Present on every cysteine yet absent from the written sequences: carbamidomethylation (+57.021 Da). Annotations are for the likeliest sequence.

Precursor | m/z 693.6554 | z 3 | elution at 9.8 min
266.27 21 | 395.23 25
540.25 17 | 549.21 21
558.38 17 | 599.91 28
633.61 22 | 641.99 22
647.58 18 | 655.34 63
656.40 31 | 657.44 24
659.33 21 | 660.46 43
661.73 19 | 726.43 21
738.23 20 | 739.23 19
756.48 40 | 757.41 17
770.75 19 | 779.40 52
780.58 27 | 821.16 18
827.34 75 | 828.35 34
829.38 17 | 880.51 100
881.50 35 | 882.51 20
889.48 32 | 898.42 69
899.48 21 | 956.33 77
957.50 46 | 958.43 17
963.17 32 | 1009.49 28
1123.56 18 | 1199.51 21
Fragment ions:
549.21 → y(4)
779.40 → y(6)
880.51 → y(7)
1009.49 → y(8)
1123.56 → y(9)
770.75 → y(13) 2+
540.25 → b(4)
655.34 → b(5)
756.48 → b(6)
956.33 → b(8)
1199.51 → b(10)
898.42 → b(15) 2+
963.17 → b(16) 2+
395.23 → y(3)-H2O
738.23 → b(6)-H2O
641.99 → b(11)-H2O 2+
889.48 → b(15)-H2O 2+
827.34 → b(7) or y(14) 2+
656.40 → b(5) M+1
757.41 → b(6) M+1
780.58 → y(6) M+1
881.50 → y(7) M+1
957.50 → b(8) M+1
ID: R(+10)MQNDTAENETTEK(+8)EEK(+8) [very high]
Modifications: a heavy SILAC label on R1, a heavy SILAC label on K14 and a heavy SILAC label on K17 | Monoisotopic mass: 2077.9432 Da | Mass error: +0.5 ppm | Explained intensity: 70% | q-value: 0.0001 | Source protein: Caldesmon (CALD1, Q05682) | Location: 136-152 | Species: Homo sapiens | Precursor neutral mass: 2077.944 Da | Order taken from the database: R1-N4, A7-E8, T12-E13, K14-E15

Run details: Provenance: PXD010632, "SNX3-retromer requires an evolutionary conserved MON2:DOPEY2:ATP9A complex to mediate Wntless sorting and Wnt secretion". Sample origin: Homo sapiens. Experimental condition: strain: RPE-1; material: cell lysate; extract: GFP nanotrap immunoprecipitation; silac channels: GFP (light), GFP-SNX3 (medium), GFP-SNX12 (heavy). The proteins had been digested by trypsin. Mass spectrometer: LTQ Orbitrap Velos. Fragmentation method: CID. Fragment m/z values are accurate only to about 0.5.